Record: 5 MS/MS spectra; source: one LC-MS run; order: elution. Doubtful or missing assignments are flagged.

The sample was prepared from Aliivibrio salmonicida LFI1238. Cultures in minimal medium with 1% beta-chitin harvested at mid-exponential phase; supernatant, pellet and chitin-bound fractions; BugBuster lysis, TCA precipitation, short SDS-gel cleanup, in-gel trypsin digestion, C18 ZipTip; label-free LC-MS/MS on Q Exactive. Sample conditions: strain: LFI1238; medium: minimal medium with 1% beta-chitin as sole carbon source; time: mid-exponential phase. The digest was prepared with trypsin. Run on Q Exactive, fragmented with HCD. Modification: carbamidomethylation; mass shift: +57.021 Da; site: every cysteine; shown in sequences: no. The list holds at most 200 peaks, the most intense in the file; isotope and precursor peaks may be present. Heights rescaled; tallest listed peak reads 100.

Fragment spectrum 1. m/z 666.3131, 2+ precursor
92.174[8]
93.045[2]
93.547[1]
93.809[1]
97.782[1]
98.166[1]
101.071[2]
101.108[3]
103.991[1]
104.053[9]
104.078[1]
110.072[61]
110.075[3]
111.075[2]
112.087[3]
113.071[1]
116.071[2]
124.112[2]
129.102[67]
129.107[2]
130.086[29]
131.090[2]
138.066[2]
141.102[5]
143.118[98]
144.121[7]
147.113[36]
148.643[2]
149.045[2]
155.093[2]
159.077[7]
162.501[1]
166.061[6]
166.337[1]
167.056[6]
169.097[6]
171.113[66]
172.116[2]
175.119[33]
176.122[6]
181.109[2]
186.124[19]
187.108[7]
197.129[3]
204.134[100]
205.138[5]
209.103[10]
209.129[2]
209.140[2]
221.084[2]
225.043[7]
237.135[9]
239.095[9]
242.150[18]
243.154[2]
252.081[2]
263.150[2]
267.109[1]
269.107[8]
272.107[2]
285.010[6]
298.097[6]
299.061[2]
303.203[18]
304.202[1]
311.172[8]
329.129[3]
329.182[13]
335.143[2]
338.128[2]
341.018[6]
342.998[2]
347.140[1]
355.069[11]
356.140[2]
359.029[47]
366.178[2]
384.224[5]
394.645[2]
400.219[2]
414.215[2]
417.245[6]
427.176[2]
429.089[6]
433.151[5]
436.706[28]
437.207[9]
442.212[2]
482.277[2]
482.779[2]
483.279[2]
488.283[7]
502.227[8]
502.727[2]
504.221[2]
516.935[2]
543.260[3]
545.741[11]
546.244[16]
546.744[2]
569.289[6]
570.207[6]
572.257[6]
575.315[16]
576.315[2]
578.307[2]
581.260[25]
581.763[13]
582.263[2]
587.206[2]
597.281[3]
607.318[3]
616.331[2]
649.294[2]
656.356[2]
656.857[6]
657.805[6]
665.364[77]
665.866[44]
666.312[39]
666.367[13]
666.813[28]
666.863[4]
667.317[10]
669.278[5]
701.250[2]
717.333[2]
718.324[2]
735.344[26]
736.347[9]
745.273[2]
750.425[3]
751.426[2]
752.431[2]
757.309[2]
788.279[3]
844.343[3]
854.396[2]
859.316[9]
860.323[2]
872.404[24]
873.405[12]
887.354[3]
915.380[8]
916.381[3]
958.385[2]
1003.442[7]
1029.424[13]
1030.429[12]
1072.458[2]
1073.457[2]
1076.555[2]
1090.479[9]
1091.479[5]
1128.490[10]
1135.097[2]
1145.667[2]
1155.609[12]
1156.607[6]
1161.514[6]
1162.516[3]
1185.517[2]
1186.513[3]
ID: GIASMHCSANVGK, firm
Labelled peaks: 101.11 = immonium K; 104.05 = immonium M; 110.07 = immonium H; 111.08 = immonium H M+1; 129.10 = y1-H2O; 130.09 = y1-NH3; 131.09 = y1-NH3 M+1; 143.12 = a2; 144.12 = a2 M+1; 147.11 = y1; 159.08 = int(AS); 171.11 = b2; 172.12 = b2 M+1; 186.12 = y2-H2O; 187.11 = y2-NH3; 204.13 = y2; 205.14 = y2 M+1; 242.15 = b3; 243.15 = b3 M+1; 269.11 = int(MH); 298.10 = int(HC); 303.20 = y3; 311.17 = b4-H2O; 329.18 = b4; 338.13 = int(SMH-H2O); 356.14 = int(SMH); 400.22 = y4-NH3; 417.25 = y4; 427.18 = int(ASMH); 433.15 = int(CSAN); 436.71 = y8++; 437.21 = y8++ M+1; 442.21 = b5-H2O; 488.28 = y5; 502.23 = y9++; 502.73 = y9++ M+1; 545.74 = y10++; 569.29 = a6; 572.26 = y11-H2O++; 575.32 = y6; 576.32 = y6 M+1; 581.26 = y11++; 581.76 = y11++ M+1; 582.26 = y11++ M+2; 597.28 = b6; 657.81 = precursor-NH3++; 666.31 = precursor++; 666.81 = precursor++ M+1; 667.32 = precursor++ M+2; 717.33 = y7-H2O; 718.32 = y7-NH3; 735.34 = y7; 736.35 = y7 M+1; 757.31 = b7; 844.34 = b8; 854.40 = y8-H2O; 872.40 = y8; 873.41 = y8 M+1; 915.38 = b9; 916.38 = b9 M+1; 1003.44 = y9; 1029.42 = b10; 1030.43 = b10 M+1; 1072.46 = y10-H2O; 1073.46 = y10-H2O M+1; 1090.48 = y10; 1091.48 = y10 M+1; 1128.49 = b11; 1161.51 = y11; 1162.52 = y11 M+1; 1185.52 = b12; 1186.51 = b12 M+1

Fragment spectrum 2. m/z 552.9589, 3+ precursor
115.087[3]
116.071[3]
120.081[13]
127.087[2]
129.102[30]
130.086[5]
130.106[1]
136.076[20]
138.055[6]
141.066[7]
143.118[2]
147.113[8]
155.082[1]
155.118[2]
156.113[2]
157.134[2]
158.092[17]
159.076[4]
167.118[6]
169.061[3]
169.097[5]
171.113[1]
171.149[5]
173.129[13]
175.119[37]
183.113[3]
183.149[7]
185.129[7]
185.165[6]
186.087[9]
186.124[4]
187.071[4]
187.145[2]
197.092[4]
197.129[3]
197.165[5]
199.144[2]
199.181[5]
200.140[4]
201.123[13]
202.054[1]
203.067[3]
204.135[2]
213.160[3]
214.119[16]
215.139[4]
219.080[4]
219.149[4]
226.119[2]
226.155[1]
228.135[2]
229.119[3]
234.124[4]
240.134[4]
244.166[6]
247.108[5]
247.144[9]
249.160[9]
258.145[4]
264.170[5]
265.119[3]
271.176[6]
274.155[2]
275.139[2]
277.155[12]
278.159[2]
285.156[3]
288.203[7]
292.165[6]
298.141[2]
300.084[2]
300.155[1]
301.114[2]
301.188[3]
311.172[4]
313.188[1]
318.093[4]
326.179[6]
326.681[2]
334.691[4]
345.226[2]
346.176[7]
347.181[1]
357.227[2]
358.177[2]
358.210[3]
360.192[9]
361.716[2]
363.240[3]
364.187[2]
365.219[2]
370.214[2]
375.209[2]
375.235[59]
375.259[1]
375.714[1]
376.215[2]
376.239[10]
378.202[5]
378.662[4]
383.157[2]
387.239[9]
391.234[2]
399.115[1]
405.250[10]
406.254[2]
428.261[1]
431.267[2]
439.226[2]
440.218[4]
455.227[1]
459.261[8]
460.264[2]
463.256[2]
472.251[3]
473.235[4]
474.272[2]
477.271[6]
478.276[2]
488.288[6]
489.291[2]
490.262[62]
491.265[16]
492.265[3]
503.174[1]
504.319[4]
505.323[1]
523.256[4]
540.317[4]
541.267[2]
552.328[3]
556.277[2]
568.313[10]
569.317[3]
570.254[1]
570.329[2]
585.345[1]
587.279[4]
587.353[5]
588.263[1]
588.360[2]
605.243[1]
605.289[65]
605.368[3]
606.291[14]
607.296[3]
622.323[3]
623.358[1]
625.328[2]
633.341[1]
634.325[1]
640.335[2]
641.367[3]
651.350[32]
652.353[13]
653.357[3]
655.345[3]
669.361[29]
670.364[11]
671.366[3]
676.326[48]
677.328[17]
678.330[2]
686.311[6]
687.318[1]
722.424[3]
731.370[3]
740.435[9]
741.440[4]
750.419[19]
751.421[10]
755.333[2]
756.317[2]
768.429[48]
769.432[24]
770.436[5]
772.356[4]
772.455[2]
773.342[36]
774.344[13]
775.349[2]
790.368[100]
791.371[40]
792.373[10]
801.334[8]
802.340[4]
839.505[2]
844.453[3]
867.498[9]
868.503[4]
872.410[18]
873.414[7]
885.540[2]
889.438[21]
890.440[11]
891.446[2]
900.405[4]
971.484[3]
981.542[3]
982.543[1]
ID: KYLYTVVNADDSLR, firm
Labelled peaks: 136.08 = immonium Y; 158.09 = y1-NH3; 159.08 = int(AD-CO); 171.15 = int(VV-CO); 173.13 = int(TV-CO); 175.12 = y1; 183.11 = int(TV-H2O); 186.09 = int(NA); 186.12 = int(VN-CO); 187.07 = int(AD); 199.14 = int(VV); 201.12 = int(TV); 203.07 = int(DS); 214.12 = int(VN); 247.11 = int(YT-H2O); 249.16 = int(YL-CO); 264.17 = a2; 265.12 = int(YT); 271.18 = y2-NH3; 274.16 = b2-H2O; 275.14 = b2-NH3; 277.16 = int(YL); 278.16 = int(YL) M+1; 285.16 = int(VNA); 288.20 = y2; 292.17 = b2; 300.08 = int(DDS-H2O); 301.11 = int(NAD); 313.19 = int(VVN); 318.09 = int(DDS); 326.18 = b5-H2O++; 326.68 = b5-H2O++ M+1; 346.18 = int(YTV-H2O); 347.18 = int(YTV-H2O) M+1; 357.23 = y3-H2O; 358.21 = y3-NH3; 360.19 = int(LYT-H2O); 364.19 = int(YTV); 375.24 = y3; 378.20 = int(LYT); 387.24 = b3-H2O; 405.25 = b3; 406.25 = b3 M+1; 440.22 = int(YLY); 463.26 = int(YTVV); 472.25 = y4-H2O; 473.24 = y4-NH3; 477.27 = int(LYTV); 478.28 = int(LYTV) M+1; 490.26 = y4; 491.27 = y4 M+1; 492.27 = y4 M+2; 540.32 = a4; 541.27 = int(YLYT); 568.31 = b4; 569.32 = b4 M+1; 587.28 = y5-H2O; 588.26 = y5-NH3; 605.29 = y5; 606.29 = y5 M+1; 607.30 = y5 M+2; 641.37 = a5; 651.35 = b5-H2O; 652.35 = b5-H2O M+1; 653.36 = b5-H2O M+2; 669.36 = b5; 670.36 = b5 M+1; 671.37 = b5 M+2; 676.33 = y6; 677.33 = y6 M+1; 678.33 = y6 M+2; 740.44 = a6; 741.44 = a6 M+1; 750.42 = b6-H2O; 751.42 = b6-H2O M+1; 768.43 = b6; 769.43 = b6 M+1; 770.44 = b6 M+2; 772.36 = y7-H2O; 773.34 = y7-NH3; 774.34 = y7-NH3 M+1; 775.35 = y7-NH3 M+2; 790.37 = y7; 791.37 = y7 M+1; 792.37 = y7 M+2; 839.51 = a7; 867.50 = b7; 868.50 = b7 M+1; 872.41 = y8-NH3; 873.41 = y8-NH3 M+1; 889.44 = y8; 890.44 = y8 M+1; 891.45 = y8 M+2; 971.48 = y9-NH3; 981.54 = b8; 982.54 = b8 M+1

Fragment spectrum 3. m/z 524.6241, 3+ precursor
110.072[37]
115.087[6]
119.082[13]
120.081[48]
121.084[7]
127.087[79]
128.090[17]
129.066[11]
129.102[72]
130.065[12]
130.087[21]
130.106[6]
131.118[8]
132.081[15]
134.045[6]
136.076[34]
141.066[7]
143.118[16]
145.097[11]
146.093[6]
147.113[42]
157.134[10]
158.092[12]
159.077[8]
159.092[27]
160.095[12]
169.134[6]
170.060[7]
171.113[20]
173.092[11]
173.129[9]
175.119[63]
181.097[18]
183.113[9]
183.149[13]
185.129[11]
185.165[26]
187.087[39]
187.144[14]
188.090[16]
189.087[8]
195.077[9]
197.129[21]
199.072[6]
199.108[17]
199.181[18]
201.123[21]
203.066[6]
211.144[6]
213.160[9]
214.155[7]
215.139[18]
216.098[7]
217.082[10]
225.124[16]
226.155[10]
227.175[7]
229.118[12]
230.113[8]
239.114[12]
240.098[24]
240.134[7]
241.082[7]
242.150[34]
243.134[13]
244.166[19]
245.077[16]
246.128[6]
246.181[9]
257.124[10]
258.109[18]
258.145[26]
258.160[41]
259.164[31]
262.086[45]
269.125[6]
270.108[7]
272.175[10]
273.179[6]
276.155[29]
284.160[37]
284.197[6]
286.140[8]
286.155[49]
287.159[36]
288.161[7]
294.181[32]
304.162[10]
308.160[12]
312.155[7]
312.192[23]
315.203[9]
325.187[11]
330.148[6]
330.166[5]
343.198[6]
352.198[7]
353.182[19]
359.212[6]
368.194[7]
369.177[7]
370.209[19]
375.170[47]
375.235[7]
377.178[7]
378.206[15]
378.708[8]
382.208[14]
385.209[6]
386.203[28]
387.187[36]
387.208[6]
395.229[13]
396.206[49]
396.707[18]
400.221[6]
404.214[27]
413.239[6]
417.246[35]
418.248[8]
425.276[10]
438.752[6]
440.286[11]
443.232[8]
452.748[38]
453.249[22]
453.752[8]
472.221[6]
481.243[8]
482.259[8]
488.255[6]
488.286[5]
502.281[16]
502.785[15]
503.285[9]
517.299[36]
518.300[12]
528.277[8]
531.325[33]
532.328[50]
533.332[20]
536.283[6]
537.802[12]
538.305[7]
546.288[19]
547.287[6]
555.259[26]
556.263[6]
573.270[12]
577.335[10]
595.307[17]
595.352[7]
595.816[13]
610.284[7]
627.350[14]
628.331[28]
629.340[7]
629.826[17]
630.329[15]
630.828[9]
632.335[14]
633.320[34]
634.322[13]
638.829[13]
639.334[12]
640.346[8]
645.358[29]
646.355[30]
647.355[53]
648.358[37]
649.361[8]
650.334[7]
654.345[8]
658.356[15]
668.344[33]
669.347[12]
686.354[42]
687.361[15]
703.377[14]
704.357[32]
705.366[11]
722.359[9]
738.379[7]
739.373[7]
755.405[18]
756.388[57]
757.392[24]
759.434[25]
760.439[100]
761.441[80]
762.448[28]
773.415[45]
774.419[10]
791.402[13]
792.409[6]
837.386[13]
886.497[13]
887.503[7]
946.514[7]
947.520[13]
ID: TCLPTLIQQIQEK, good
Labelled peaks: 129.10 = y1-H2O; 130.09 = y1-NH3; 130.11 = y1-H2O M+1; 147.11 = y1; 258.15 = y2-H2O; 262.09 = b2; 276.16 = y2; 294.18 = int(LPT-H2O); 312.19 = int(LPT); 370.21 = int(IQQ); 375.17 = b3; 378.21 = y6-H2O++; 378.71 = y6-H2O++ M+1; 386.20 = y3-H2O; 387.19 = y3-NH3; 387.21 = y3-H2O M+1; 404.21 = y3; 425.28 = int(LPTL); 472.22 = b4; 517.30 = y4; 518.30 = y4 M+1; 555.26 = b5-H2O; 556.26 = b5-H2O M+1; 573.27 = b5; 627.35 = y5-H2O; 628.33 = y5-NH3; 629.34 = y5-NH3 M+1; 645.36 = y5; 658.36 = a6; 668.34 = b6-H2O; 669.35 = b6-H2O M+1; 686.35 = b6; 687.36 = b6 M+1; 755.41 = y6-H2O; 756.39 = y6-NH3; 757.39 = y6-NH3 M+1; 773.42 = y6; 774.42 = y6 M+1; 886.50 = y7; 887.50 = y7 M+1

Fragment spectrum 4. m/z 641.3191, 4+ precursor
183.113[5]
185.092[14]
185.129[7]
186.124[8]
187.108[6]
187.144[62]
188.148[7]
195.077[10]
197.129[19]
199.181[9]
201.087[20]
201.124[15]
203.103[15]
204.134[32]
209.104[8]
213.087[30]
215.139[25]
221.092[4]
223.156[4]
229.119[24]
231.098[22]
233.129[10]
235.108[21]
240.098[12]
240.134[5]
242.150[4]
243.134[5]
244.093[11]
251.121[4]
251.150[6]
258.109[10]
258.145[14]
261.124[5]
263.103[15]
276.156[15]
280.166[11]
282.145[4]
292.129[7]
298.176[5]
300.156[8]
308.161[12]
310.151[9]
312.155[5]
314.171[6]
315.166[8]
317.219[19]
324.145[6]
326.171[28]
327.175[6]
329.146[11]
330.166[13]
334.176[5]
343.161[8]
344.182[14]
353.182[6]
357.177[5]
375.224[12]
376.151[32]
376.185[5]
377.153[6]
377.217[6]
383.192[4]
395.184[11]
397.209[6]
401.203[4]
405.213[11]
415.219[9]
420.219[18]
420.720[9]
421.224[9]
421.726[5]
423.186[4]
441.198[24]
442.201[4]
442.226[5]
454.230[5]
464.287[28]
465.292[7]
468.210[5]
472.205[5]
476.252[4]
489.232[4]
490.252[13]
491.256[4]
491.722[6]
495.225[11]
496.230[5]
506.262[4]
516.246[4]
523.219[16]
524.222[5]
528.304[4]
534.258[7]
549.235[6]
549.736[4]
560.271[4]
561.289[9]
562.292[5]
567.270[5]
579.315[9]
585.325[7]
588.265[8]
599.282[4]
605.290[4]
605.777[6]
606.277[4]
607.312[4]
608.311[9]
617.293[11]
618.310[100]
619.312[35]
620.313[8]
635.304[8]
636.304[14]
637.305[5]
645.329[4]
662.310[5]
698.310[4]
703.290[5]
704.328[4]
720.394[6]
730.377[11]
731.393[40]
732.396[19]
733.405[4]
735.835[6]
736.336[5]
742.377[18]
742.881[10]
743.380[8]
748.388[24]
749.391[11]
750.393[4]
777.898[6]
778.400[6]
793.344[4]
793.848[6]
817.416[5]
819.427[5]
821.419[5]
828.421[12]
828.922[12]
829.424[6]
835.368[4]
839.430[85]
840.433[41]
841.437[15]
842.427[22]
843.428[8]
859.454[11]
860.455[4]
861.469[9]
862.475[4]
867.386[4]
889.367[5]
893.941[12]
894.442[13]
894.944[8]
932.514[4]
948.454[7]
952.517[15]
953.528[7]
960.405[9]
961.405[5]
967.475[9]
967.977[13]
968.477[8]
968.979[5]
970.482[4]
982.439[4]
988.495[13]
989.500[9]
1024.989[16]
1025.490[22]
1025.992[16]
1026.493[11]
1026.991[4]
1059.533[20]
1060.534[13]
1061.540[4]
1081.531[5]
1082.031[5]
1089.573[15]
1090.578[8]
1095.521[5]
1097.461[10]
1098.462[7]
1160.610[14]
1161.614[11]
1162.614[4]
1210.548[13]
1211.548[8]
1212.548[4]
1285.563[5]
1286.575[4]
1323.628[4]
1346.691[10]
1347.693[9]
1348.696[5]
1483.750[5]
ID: AVETIDFMTAHWAHLPYDFLGK, firm
Labelled peaks: 186.12 = y2-H2O; 187.11 = y2-NH3; 204.13 = y2; 282.15 = b3-H2O; 300.16 = b3; 310.15 = int(TAH); 312.16 = int(VET-H2O); 317.22 = y3; 330.17 = int(VET); 376.15 = int(PYD); 376.19 = int(IDF); 377.15 = int(PYD) M+1; 383.19 = b4-H2O; 395.18 = int(AHW); 401.20 = b4; 420.22 = y7++; 420.72 = y7++ M+1; 421.22 = y7++ M+2; 421.73 = y7++ M+3; 464.29 = y4; 465.29 = y4 M+1; 489.23 = int(LPYD); 496.23 = int(TAHW); 523.22 = int(PYDF); 524.22 = int(PYDF) M+1; 579.32 = y5; 636.30 = int(PYDFL); 637.31 = int(PYDFL) M+1; 742.38 = y6; 743.38 = y6 M+1; 777.90 = y13++; 778.40 = y13++ M+1; 821.42 = y7-H2O; 828.42 = y14++; 828.92 = y14++ M+1; 829.42 = y14++ M+2; 839.43 = y7; 840.43 = y7 M+1; 841.44 = y7 M+2; 893.94 = y15++; 894.44 = y15++ M+1; 894.94 = y15++ M+2; 952.52 = y8; 953.53 = y8 M+1; 967.48 = y16++; 967.98 = y16++ M+1; 968.48 = y16++ M+2; 968.98 = y16++ M+3; 1024.99 = y17++; 1025.49 = y17++ M+1; 1025.99 = y17++ M+2; 1026.49 = y17++ M+3; 1081.53 = y18++; 1082.03 = y18++ M+1; 1089.57 = y9; 1090.58 = y9 M+1; 1160.61 = y10; 1161.61 = y10 M+1; 1162.61 = y10 M+2; 1346.69 = y11; 1347.69 = y11 M+1; 1348.70 = y11 M+2; 1483.75 = y12
Further peaks fit a co-eluting peptide: ITELAGYIAEQIGADVEK/3 at m/z 640.67, with 215.14 = b2; 276.16 = y2; 344.18 = b3; 375.22 = y3; 490.25 = y4; 528.30 = b5; 561.29 = y5; 585.33 = b6; 618.31 = y6; 731.39 = y7; 748.39 = b7; 859.45 = y8; 861.47 = b8; 932.51 = b9; 988.50 = y9; 1059.53 = y10

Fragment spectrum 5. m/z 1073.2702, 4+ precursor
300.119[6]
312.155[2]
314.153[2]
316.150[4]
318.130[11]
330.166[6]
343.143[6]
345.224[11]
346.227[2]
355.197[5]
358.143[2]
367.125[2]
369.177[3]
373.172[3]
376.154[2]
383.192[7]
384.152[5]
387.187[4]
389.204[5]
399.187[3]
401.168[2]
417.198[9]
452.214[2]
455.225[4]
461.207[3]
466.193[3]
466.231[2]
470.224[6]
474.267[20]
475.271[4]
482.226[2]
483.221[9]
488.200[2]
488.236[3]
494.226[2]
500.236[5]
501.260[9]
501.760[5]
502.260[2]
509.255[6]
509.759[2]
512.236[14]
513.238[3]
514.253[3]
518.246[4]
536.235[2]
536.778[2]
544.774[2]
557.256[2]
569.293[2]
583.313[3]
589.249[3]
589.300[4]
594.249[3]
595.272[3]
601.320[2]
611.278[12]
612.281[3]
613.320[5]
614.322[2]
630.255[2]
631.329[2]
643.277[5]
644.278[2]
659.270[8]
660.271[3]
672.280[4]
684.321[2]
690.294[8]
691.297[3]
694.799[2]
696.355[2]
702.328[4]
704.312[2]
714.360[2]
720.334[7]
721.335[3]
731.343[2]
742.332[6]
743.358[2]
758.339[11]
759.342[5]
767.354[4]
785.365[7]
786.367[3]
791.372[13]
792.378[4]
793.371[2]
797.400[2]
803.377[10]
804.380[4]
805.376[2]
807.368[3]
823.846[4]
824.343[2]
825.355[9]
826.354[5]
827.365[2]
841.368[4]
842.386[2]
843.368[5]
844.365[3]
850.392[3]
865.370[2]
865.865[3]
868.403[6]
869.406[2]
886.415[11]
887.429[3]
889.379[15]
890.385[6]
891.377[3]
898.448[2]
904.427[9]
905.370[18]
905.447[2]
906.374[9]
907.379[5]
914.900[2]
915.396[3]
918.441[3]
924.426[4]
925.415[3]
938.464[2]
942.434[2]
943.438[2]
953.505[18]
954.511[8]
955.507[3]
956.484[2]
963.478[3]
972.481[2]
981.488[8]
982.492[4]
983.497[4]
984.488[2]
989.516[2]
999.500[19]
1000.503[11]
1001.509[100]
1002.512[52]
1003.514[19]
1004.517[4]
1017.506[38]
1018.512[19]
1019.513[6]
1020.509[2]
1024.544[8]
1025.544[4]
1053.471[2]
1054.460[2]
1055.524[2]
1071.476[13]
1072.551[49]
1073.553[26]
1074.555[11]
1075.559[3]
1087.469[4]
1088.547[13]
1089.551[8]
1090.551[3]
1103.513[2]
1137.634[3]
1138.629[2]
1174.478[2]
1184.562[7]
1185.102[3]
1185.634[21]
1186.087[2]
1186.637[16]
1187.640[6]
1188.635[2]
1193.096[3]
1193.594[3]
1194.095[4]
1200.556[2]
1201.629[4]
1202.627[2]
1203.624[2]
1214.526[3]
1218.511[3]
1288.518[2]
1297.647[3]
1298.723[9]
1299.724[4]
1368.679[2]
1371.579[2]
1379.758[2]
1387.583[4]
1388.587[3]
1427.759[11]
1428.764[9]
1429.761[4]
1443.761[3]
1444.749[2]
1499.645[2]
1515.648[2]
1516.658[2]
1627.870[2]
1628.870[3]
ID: TTDVTGDITLPEGVEMVM(+15.99)PGDNVQM(+15.99)TVELIAPIAMDEGLR, speculative; alternatively TTDVTGDITLPEGVEM(+15.99)VMPGDNVQM(+15.99)TVELIAPIAMDEGLR, speculative; alternatively TTDVTGDITLPEGVEM(+15.99)VM(+15.99)PGDNVQMTVELIAPIAMDEGLR, speculative
These differ only in where the modification sits.
Labelled peaks (top candidate): 300.12 = b3-H2O; 312.16 = int(DIT-H2O); 316.15 = int(TDV); 318.13 = b3; 330.17 = int(DIT); 345.22 = y3; 346.23 = y3 M+1; 373.17 = int(DVTG); 383.19 = int(PEGV); 384.15 = int(PGDN); 387.19 = y7-H2O++; 389.20 = a4; 399.19 = b4-H2O; 417.20 = b4; 474.27 = y4; 475.27 = y4 M+1; 483.22 = int(PGDNV); 500.24 = b5-H2O; 501.26 = y9++; 501.76 = y9++ M+1; 502.26 = y9++ M+2; 512.24 = int(PEGVE); 513.24 = int(PEGVE) M+1; 518.25 = b5; 536.78 = y10++; 557.26 = b6-H2O; 589.30 = y5; 611.28 = int(PGDNVQ); 612.28 = int(PGDNVQ) M+1; 643.28 = int(PEGVEM); 644.28 = int(PEGVEM) M+1; 672.28 = b7-H2O; 690.29 = b7; 691.30 = b7 M+1; 702.33 = y6-H2O; 720.33 = y6; 721.34 = y6 M+1; 785.37 = b8-H2O; 786.37 = b8-H2O M+1; 791.37 = y7; 792.38 = y7 M+1; 803.38 = b8; 804.38 = b8 M+1; 886.42 = b9-H2O; 887.43 = y8-NH3; 904.43 = b9; 983.50 = y9-H2O; 984.49 = y9-NH3; 989.52 = a10; 999.50 = b10-H2O; 1000.50 = b10-H2O M+1; 1001.51 = y9; 1002.51 = y9 M+1; 1003.51 = y9 M+2; 1004.52 = y9 M+3; 1017.51 = b10; 1018.51 = b10 M+1; 1019.51 = b10 M+2; 1020.51 = b10 M+3; 1055.52 = y10-NH3; 1185.63 = y11; 1186.64 = y11 M+1; 1187.64 = y11 M+2; 1188.64 = y11 M+3; 1193.10 = y22++; 1193.59 = y22++ M+1; 1194.10 = y22++ M+2; 1298.72 = y12; 1299.72 = y12 M+1; 1427.76 = y13; 1428.76 = y13 M+1; 1429.76 = y13 M+2; 1627.87 = y15; 1628.87 = y15 M+1